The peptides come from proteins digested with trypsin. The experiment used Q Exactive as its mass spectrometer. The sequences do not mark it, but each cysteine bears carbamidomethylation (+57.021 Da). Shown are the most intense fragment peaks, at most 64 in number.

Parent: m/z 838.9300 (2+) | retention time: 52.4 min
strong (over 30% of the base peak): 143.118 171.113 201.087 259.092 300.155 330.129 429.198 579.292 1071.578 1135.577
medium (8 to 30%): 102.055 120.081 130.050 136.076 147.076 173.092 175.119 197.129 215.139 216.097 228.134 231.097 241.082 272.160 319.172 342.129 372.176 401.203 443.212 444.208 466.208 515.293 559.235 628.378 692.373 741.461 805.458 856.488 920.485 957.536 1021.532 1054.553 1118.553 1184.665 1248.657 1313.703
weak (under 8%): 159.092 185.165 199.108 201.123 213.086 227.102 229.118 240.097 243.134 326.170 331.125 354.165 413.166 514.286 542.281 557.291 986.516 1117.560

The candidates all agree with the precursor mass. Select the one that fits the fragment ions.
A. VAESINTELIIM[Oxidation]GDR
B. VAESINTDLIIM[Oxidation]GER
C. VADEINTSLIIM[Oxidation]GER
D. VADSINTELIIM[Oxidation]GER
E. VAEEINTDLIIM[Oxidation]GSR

Final answer: E, VAEEINTDLIIM[Oxidation]GSR. b and y ions matched: 3 for A, 3 for B, 2 for C, 2 for D and 14 for E.

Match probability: 0.99
Fragment annotation:
ion	m/z
imm. E	102.055
a2+	143.118
b2+	171.113
int. AE-CO	173.092
y1+	175.119
int. AE	201.087
int. DL-CO	201.123
int. EI-CO	215.139
int. NT	216.097
int. IN	228.134
int. DL	229.118
int. EE-CO	231.097
int. EE-H2O	241.082
int. EI	243.134
int. EE	259.092
a3+	272.160
b3+	300.155
y3+	319.172
int. AEE	330.129
int. NTD	331.125
int. EEI-H2O	354.165
int. EEI	372.176
a4+	401.203
b4+	429.198
int. AEEI	443.212
int. INTD	444.208
y4+	466.208
a5+	514.286
y5-CH4SO+	515.293
b5+	542.281
y5+	579.292
y6-CH4SO+	628.378
y6+	692.373
y7-CH4SO+	741.461
y7+	805.458
y8-CH4SO+	856.488
y8+	920.485
y9-CH4SO+	957.536
y9+	1021.532
y10-CH4SO+	1071.578
y10-H2O+	1117.560
y10-NH3+	1118.553
y10+	1135.577
y11-CH4SO+	1184.665
y11+	1248.657
y12-CH4SO+	1313.703